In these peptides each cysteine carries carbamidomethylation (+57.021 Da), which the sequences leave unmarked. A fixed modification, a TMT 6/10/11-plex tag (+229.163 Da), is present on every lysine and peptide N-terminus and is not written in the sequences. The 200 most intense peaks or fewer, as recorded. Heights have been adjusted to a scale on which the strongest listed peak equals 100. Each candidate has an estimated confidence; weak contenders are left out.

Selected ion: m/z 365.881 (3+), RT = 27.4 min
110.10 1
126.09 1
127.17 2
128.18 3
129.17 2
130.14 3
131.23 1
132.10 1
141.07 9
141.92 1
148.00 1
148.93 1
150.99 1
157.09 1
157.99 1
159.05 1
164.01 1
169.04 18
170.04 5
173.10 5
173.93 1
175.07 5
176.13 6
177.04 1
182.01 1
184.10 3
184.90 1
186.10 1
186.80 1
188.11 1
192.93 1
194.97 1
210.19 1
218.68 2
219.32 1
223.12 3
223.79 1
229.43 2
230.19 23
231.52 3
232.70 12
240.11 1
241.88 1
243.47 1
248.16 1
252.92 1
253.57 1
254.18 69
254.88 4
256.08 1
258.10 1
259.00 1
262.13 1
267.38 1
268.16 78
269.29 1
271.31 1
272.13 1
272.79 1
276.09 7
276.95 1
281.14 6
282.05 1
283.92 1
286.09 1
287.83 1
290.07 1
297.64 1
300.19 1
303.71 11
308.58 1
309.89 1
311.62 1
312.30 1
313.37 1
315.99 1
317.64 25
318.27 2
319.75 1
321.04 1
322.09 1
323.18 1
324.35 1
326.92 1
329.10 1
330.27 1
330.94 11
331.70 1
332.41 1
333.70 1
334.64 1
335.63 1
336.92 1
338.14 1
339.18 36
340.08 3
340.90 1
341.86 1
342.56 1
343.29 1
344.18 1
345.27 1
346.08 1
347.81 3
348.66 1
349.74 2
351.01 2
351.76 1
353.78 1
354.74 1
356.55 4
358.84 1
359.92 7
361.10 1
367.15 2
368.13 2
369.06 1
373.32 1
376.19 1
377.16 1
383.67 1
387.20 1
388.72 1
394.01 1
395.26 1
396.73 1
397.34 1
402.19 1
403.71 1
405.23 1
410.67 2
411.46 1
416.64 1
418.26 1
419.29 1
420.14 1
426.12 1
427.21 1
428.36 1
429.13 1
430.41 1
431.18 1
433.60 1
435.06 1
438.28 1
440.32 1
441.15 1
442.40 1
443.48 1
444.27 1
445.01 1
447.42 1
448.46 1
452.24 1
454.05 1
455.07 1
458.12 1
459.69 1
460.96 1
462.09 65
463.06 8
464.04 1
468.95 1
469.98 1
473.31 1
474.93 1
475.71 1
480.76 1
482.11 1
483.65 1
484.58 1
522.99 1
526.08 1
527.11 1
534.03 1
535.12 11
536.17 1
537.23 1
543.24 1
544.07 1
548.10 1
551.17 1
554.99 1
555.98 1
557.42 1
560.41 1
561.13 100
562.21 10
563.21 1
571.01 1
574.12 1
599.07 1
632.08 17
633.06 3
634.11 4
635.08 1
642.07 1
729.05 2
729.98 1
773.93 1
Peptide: HPAVWTR
Estimated confidence: 0.99
Formula: C48[13C]4H79N14[15N]O11; Bonds covered: 6 of 6; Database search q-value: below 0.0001; Species: Mus musculus; Observed mass: 1094.621 Da; Order not shown by the fragments: none
Labelled peaks: [(175.07, "y1"), (184.10, "b1^2"), (231.52, "y3^2"), (232.70, "b2^2"), (268.16, "b3^2"), (276.09, "y2"), (281.14, "y4^2"), (317.64, "b4^2"), (339.18, "a1"), (359.92, "prec-H2O^3"), (410.67, "b5^2"), (462.09, "y3"), (463.06, "y3 M+1"), (535.12, "b3"), (536.17, "b3 M+1"), (561.13, "y4"), (562.21, "y4 M+1"), (632.08, "y5"), (633.06, "y5 M+1"), (634.11, "b4"), (635.08, "b4 M+1")]

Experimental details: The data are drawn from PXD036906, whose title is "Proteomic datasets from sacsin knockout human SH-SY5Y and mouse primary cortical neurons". The sample was prepared from Mus musculus. Digestion of the proteins employed trypsin. Frag. method: CID. Low-resolution MS/MS; allow 0.5 m/z on fragment masses.